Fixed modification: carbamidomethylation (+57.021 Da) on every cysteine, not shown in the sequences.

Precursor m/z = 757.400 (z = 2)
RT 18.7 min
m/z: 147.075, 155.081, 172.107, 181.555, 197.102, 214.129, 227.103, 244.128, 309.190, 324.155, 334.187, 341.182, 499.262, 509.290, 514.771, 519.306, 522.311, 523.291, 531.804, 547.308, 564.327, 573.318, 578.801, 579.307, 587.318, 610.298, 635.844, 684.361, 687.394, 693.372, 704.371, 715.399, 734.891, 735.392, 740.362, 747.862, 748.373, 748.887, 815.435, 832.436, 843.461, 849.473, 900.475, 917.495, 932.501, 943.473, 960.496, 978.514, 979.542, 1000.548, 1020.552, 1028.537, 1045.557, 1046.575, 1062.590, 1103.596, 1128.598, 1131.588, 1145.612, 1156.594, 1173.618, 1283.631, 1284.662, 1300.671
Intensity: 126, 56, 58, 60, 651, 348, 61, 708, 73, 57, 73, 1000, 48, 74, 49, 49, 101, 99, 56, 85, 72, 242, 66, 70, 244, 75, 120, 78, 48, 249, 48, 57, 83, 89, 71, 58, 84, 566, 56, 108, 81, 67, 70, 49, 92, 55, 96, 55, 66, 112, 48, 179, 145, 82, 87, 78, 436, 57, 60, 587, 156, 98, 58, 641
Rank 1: GRPPRPAQGQQPPQ
Confidence: almost certain, 99%
Alternative assignments: none in contention
Formula: C64H104N24O19
Theoretical neutral mass: 1512.7910 Da
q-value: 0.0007
Protein match: Basic salivary proline-rich protein 4 (PRB4, P10163)
Residues: 297-310
Residues whose order the peaks leave open: G1-R2, P3-R5, P6-G9
Peak identities:
147.08: y1
197.10: b2-NH3
214.13: b2
227.10: y2-NH3
244.13: y2
324.16: y3-NH3
341.18: y3
514.77: b10-NH3²⁺
519.31: PPRPA internal
523.29: b10²⁺
547.31: b5-NH3
564.33: b5
578.80: b11-NH3²⁺
579.31: b11-NH3²⁺ M+1
587.32: b11²⁺
635.84: b12²⁺
684.36: b13²⁺
715.40: b7-NH3
748.89: parent-NH3²⁺
843.46: b8-NH3
900.48: b9-NH3
917.50: b9
1028.54: b10-NH3
1045.56: b10
1156.59: b11-NH3
1173.62: b11
1283.63: y12-NH3
1300.67: y12

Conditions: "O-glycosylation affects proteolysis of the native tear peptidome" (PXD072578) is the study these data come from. The specimen is from Homo sapiens. Experimental condition: material: tear fluid; extract: endogenous peptides (10 kDa filtrate). Proteolytic digestion was not part of the sample preparation. For these measurements the instrument was Orbitrap Eclipse and fragmentation was done by HCD.